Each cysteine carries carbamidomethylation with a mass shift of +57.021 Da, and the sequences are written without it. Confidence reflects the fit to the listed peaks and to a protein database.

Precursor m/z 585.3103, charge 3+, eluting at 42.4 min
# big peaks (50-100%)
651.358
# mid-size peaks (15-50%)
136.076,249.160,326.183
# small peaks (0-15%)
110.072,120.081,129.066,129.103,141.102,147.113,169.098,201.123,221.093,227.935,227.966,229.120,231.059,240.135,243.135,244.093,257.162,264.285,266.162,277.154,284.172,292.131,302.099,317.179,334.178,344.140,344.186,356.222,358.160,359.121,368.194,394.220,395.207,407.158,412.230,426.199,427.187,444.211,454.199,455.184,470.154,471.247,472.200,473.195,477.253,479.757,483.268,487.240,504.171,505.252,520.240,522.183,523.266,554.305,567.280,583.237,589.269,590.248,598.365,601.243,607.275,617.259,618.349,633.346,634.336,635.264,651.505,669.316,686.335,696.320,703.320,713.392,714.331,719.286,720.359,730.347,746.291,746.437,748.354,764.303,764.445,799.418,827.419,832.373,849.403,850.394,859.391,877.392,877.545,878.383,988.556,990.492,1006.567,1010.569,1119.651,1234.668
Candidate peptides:
  IYGADDIELLPAAQHK	high, 99%
Theoretical neutral mass: 1752.9046 Da | Precursor mass error: +2.5 ppm
Peak assignments: 147.11 = y1, 284.17 = y2, 412.23 = y3, 483.27 = y4, 554.31 = y5, 651.36 = y6, 326.18 = y6^2, 764.45 = y7, 1006.57 = y9, 1119.65 = y10, 1234.67 = y11, 277.15 = b2, 334.18 = b3, 520.24 = b5, 635.26 = b6, 748.35 = b7, 877.39 = b8, 990.49 = b9, 129.10 = y1-18, 266.16 = y2-18, 394.22 = y3-18, 395.21 = y3-17, 634.34 = y6-17, 988.56 = y9-18, 617.26 = b6-18, 730.35 = b7-18, 859.39 = b8-18, 249.16 = a2, 607.28 = a6, 720.36 = a7, 849.40 = a8, 129.07 = internal-GA, 141.10 = internal-PA-28, 169.10 = internal-PA, 201.12 = internal-DI-28, 221.09 = internal-YG, 229.12 = internal-DI, 231.06 = internal-DD, 240.14 = internal-PAA, 243.14 = internal-IE, 244.09 = internal-GAD, 292.13 = internal-YGA, 302.10 = internal-ADD, 358.16 = internal-DIE, 359.12 = internal-GADD, 368.19 = internal-PAAQ, 407.16 = internal-YGAD, 471.25 = internal-DIEL, 505.25 = internal-PAAQH, 110.07 = imm. H, 136.08 = imm. Y

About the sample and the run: Organisms in this study: Mus musculus and Heterocephalus glaber. Sample conditions: extract: in-gel tryptic digest. Digestion enzyme: trypsin. Instrument = Orbitrap Exploris 480; fragmentation = HCD.